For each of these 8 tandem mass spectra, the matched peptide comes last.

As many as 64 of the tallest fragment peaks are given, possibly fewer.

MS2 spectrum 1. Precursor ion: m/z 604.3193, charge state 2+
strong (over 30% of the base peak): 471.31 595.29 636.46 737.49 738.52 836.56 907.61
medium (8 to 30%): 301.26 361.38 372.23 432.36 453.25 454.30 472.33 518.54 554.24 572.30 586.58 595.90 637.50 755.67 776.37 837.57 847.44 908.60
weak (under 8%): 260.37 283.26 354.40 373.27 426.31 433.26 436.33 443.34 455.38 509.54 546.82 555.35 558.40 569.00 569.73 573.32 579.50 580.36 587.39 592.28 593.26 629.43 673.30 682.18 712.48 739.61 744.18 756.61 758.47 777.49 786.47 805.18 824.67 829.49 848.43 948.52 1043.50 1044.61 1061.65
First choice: DGQAVTGFATLK (0.99)
Precursor neutral mass: 1206.624 Da
Identified fragments:
260.37  y2
283.26  b3-H2O
301.26  b3
361.38  y3
372.23  b4
373.27  b4 iso1
432.36  y4
433.26  y4 iso1
443.34  a5
453.25  b5-H2O
454.30  b5-NH3
455.38  b5-NH3 iso1
471.31  b5
472.33  b5 iso1
518.54  y10++
554.24  b6-H2O
572.30  b6
573.32  b6 iso1
579.50  y5
580.36  y5 iso1
595.29  p-H2O++
629.43  b7
636.46  y6
637.50  y6 iso1
737.49  y7
738.52  y7 iso1
758.47  b8-H2O
776.37  b8
777.49  b8 iso1
829.49  b9-H2O
836.56  y8
837.57  y8 iso1
847.44  b9
848.43  b9 iso1
907.61  y9
908.60  y9 iso1
948.52  b10
1043.50  b11-H2O
1061.65  b11

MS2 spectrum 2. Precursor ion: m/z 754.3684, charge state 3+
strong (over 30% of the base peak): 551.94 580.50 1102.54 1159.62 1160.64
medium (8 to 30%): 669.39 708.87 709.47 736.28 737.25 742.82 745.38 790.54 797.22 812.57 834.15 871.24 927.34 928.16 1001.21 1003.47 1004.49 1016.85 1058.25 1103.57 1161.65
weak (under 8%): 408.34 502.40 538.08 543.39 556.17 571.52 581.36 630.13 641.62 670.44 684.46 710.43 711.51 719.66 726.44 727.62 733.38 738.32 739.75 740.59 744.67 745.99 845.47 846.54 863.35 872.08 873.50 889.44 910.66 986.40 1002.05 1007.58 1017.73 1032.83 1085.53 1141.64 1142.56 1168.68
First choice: TQYYIGYNVPSYQYLFNK (0.99)
Precursor neutral mass: 2260.083 Da
Identified fragments:
408.34  y3
551.94  b9++
556.17  b4
580.50  y9++
669.39  b5
670.44  b5 iso1
684.46  y5
709.47  b6-NH3
710.43  b6-NH3 iso1
726.44  b6
797.22  y13++
812.57  y6
889.44  b7
927.34  b15++
986.40  b8-NH3
1001.21  b16++
1003.47  b8
1004.49  b8 iso1
1016.85  y16++
1058.25  b17++
1102.54  b9
1103.57  b9 iso1
1159.62  y9
1160.64  y9 iso1

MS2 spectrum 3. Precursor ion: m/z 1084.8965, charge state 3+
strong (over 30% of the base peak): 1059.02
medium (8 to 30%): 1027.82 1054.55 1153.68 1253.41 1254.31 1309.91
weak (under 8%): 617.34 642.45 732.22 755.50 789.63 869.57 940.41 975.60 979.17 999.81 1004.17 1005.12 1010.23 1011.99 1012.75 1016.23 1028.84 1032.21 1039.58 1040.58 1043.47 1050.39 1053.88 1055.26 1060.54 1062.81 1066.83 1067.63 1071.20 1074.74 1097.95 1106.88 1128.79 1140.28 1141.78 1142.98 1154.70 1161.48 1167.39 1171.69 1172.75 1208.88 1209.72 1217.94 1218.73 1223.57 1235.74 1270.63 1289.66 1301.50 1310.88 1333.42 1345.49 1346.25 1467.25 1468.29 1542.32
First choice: TAFDEAIAQLDAGKEDDYKDSTLILQLLR (0.99)
Precursor neutral mass: 3251.668 Da
Identified fragments:
642.45  y5
755.50  y6
975.60  y16++
1004.17  y17++
1027.82  y27+++
1060.54  b10
1153.68  y20++ or y10-H2O
1171.69  y10
1172.75  y10 iso1
1253.41  y22++
1309.91  y23++
1467.25  y26++

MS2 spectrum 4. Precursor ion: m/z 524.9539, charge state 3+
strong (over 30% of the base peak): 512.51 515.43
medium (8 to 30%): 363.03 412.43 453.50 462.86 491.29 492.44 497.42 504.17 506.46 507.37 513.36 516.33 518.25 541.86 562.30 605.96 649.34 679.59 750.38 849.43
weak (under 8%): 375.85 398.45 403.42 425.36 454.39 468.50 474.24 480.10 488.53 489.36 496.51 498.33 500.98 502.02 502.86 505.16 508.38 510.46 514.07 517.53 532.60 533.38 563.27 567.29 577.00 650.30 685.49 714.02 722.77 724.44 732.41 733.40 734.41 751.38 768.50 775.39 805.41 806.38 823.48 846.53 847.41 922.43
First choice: KPFHTLVTSAQSTR (0.99)
Precursor neutral mass: 1571.840 Da
Identified fragments:
363.03  b6++ or y3
412.43  b7++
425.36  y8++
462.86  b8++
474.24  y4-NH3
491.29  y4
492.44  y4 iso1
497.42  b9-H2O++
506.46  b9++
541.86  b10++
562.30  y5
563.27  y5 iso1
605.96  b11++
649.34  y6
650.30  y6 iso1
724.44  b6
750.38  y7
751.38  y7 iso1
823.48  b7
849.43  y8

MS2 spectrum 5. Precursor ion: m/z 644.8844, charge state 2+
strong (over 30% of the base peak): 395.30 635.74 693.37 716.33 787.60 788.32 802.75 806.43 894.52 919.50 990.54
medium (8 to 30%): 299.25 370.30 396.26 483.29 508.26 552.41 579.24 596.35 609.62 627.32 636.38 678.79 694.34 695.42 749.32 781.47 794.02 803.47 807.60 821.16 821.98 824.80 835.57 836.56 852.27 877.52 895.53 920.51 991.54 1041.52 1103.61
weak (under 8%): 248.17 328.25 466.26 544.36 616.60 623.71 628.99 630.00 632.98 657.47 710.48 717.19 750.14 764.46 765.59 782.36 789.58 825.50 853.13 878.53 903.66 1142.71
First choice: NALALLNALFTK (0.99)
Precursor neutral mass: 1287.754 Da
Identified fragments:
248.17  y2
299.25  b3
370.30  b4
395.30  y3
396.26  y3 iso1
466.26  b5-NH3
483.29  b5
508.26  y4
552.41  y10++
579.24  y5
596.35  b6
635.74  p-H2O++
693.37  y6
694.34  y6 iso1
710.48  b7
764.46  b8-NH3
781.47  b8
782.36  b8 iso1
806.43  y7
807.60  y7 iso1
877.52  b9-NH3
878.53  b9-NH3 iso1
894.52  b9
895.53  b9 iso1
919.50  y8
920.51  y8 iso1
990.54  y9
991.54  y9 iso1
1041.52  b10
1103.61  y10
1142.71  b11

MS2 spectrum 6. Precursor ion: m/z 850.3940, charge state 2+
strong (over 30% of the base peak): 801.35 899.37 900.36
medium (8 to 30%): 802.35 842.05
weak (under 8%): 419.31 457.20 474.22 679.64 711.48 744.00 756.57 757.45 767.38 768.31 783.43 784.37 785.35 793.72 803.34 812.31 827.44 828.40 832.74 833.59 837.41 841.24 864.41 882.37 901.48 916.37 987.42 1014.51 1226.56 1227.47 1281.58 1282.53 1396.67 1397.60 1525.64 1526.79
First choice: FRDFFADPTENANR (0.99)
Precursor neutral mass: 1698.773 Da
Identified fragments:
419.31  b3
474.22  y4
767.38  b6-NH3
783.43  y7-H2O
801.35  y7
802.35  y7 iso1
841.24  p-H2O++
882.37  b7-NH3
899.37  b7
900.36  b7 iso1
1226.56  b10
1227.47  b10 iso1
1281.58  y11
1282.53  y11 iso1
1396.67  y12
1397.60  y12 iso1
1525.64  b13

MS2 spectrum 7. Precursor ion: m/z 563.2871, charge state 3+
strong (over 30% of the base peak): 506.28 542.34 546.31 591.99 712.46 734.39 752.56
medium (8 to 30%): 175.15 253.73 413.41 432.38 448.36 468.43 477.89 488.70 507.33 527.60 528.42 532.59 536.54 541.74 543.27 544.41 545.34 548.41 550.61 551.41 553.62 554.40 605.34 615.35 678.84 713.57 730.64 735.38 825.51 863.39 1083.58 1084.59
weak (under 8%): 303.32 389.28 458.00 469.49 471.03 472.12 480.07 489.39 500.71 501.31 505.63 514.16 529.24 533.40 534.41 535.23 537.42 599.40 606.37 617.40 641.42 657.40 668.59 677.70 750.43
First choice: AIEDLGLLEEVPM(ox)DK (0.99)
Species: Magallana gigas; Precursor neutral mass: 1686.839 Da
Identified fragments:
253.73  y4++
303.32  y5++
413.41  b8++
432.38  y7++
477.89  b9++
488.70  y8++
506.28  y4
507.33  y4 iso1
536.54  y9-H2O++
542.34  b5 or b10++
545.34  y9++
591.99  b11++
599.40  b6
605.34  y5
606.37  y5 iso1
678.84  y12-H2O++
712.46  b7
713.57  b7 iso1
734.39  y6
735.38  y6 iso1
752.56  y13++
825.51  b8
863.39  y7
1083.58  b10
1084.59  b10 iso1

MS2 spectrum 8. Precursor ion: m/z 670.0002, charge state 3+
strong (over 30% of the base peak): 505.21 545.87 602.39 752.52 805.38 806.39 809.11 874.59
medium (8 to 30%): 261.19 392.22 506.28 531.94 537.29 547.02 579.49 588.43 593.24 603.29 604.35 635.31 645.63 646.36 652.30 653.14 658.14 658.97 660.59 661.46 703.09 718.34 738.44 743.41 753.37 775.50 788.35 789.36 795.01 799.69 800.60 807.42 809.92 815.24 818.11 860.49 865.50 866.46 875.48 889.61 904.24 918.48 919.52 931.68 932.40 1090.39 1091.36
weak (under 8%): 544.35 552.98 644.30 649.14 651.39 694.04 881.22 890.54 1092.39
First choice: TEAKDLMDWISNVLMNK (0.99)
Precursor neutral mass: 2006.979 Da
Identified fragments:
261.19  y2
392.22  y3
505.21  y4
506.28  y4 iso1
545.87  b9++
552.98  y9++
593.24  b10-H2O++ or y15+++
602.39  b10++
604.35  y5
703.09  b12++
718.34  y6
743.41  b13-H2O++
752.52  b13++
788.35  y7-NH3
789.36  b7
805.38  y7
806.39  y7 iso1
809.11  b14++
865.50  b15-H2O++
874.59  b15++
889.61  y15++
918.48  y8
919.52  y8 iso1
931.68  b16++
1090.39  b9
1091.36  b9 iso1

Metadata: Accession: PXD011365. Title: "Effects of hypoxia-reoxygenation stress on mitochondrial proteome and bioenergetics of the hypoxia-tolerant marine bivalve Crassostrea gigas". Sampled organism(s): Magallana gigas. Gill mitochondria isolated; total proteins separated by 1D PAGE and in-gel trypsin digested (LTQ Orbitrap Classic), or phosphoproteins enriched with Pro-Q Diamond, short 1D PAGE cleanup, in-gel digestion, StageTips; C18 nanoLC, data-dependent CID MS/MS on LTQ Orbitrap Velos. Sample conditions: material: gill mitochondria; extract: phosphoprotein-enriched mitochondrial proteins. Proteins were subjected to digestion with trypsin. Fragment masses are of low resolution, good to about 0.5 m/z.